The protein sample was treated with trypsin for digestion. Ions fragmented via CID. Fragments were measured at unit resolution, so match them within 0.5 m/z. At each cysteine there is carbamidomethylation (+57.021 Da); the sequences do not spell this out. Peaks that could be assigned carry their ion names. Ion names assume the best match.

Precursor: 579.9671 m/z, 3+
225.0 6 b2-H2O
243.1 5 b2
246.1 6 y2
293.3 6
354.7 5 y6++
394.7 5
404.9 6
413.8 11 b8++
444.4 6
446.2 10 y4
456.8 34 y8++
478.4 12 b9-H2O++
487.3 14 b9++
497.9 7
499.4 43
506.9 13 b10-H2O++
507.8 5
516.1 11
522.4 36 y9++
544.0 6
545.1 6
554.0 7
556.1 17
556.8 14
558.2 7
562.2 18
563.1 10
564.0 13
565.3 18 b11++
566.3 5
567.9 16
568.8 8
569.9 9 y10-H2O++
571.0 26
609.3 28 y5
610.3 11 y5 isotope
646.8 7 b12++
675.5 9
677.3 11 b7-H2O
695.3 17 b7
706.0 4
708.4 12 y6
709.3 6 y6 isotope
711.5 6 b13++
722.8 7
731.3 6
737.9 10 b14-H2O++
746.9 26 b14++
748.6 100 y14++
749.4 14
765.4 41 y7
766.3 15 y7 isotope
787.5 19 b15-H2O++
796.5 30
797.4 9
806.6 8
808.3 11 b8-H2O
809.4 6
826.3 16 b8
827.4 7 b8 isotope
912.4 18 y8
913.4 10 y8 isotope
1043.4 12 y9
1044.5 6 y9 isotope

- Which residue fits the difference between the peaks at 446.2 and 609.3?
  The difference is 163.1, which corresponds to tyrosine (Y), residue mass 163.1.

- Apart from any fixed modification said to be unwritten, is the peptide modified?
  No modification to report.

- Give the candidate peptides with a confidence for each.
  EIPGNAIMFGVYEAVK (99%)

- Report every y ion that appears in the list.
  y2, y4, y5, y6, y7, y8, y9 and y14.

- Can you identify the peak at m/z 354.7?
  m/z 354.7 is identified as y6++, representing the last 6 residues (VYEAVK), charge 2+.